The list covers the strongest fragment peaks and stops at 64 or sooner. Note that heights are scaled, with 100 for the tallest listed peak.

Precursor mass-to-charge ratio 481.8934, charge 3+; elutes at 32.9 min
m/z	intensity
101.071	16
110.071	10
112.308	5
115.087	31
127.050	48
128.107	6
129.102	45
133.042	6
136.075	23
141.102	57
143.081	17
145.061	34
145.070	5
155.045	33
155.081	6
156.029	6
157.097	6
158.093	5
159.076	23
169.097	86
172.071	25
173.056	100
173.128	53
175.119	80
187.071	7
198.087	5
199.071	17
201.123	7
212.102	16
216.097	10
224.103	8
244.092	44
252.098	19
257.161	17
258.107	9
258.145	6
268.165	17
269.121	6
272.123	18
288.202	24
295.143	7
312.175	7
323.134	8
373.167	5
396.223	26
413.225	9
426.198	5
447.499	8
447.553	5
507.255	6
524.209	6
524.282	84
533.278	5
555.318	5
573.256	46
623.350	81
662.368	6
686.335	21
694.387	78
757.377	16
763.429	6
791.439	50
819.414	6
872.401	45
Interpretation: DGAATGVDAIC(cam)THR
Estimated probability: 0.99
Modified residues: carbamidomethylation on C11; Molecular formula: C57H94N20O22S; Calculated monoisotopic mass: 1442.6572 Da; Explained intensity: 33%; Protein: Mucin-16 (MUC16, Q8WXI7); Organism: Homo sapiens; Stretches of unproven order: D1-G2, A4-V7
Identified fragments: 173.056 = b2+; 175.119 = y1+; 573.256 = y4+; 872.401 = y7+; 244.092 = b3+; 145.061 = a2+; 155.045 = b2-H2O+; 686.335 = y5+; 272.123 = GVD internal; 757.377 = y6+; 216.097 = a3+; 110.071 = immonium H; 413.225 = y3+; 312.175 = y2+; 133.042 = immonium C(cam); 258.145 = TGV internal; 158.093 = y1-NH3+
Likely co-fragmented peptide: GNPAVSYVR [z=2] - 172.071 = b2+; 269.121 = b3+; 524.282 = y4+; 623.350 = y5+; 694.387 = y6+; 791.439 = y7+

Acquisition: Sample species: Homo sapiens. Secretome of well-differentiated pediatric bronchial epithelial cultures was profiled after hRSV infection or mock infection. Apical and basolateral secretions were collected at 96 hours post-infection from cultures of three donors and compared by label-free proteomics. Recorded for this sample: material: well-differentiated pediatric bronchial epithelial cell culture secretome; time: 96 hours post-infection. Proteolytic enzyme: trypsin. Instrument: Q Exactive; fragmentation: HCD.